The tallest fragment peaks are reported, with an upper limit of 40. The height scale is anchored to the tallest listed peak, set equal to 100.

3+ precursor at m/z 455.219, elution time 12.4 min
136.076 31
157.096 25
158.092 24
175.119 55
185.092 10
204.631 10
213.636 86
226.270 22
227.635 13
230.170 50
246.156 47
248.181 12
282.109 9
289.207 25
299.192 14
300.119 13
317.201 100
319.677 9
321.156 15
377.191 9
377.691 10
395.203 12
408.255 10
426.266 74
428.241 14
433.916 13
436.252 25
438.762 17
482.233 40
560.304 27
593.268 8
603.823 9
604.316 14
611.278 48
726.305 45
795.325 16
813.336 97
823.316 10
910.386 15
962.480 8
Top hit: [+229.1629]-SHPSDESGYR
Confidence: confident
Next best: -
Modified residues: a TMT 6/10/11-plex tag on the N-terminus
Calculated monoisotopic mass: 1362.6367 Da
Backbone bonds with an ion: 8 of 9
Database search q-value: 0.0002
Protein match: Isoform 3 of Periphilin-1 (PPHLN1, Q8NEY8-3)
Location: 21-30
Measured neutral mass: 1362.635 Da
Residues whose order the peaks leave open: G8-Y9
Assigned peaks:
m/z 317.20: b1
m/z 813.34: y7
m/z 426.27: a2
m/z 175.12: y1
m/z 230.17: intact tag
m/z 611.28: y5
m/z 726.31: y6
m/z 482.23: y4
m/z 136.08: Imm-Y
m/z 157.10: internal-PS-CO
m/z 289.21: a1
m/z 436.25: b2-H2O
m/z 158.09: y1-NH3
m/z 795.33: y7-H2O
m/z 910.39: y8
m/z 321.16: y2-NH3
m/z 227.64: b2 2+
m/z 300.12: internal-PSD
m/z 395.20: y3
m/z 185.09: internal-PS
m/z 282.11: internal-PSD-H2O
m/z 377.19: b5 2+
m/z 319.68: b4 2+
m/z 593.27: y5-H2O

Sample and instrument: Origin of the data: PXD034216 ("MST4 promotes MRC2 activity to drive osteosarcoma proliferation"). The sample originates from Homo sapiens. Sample details: strain: SaOS-2; material: osteosarcoma cells; tmt mix: MST4 overexpression and empty vector control, three replicates each. Proteins were proteolysed with trypsin. The peptide ions were fragmented by HCD; the mass spectrometer was Orbitrap Fusion.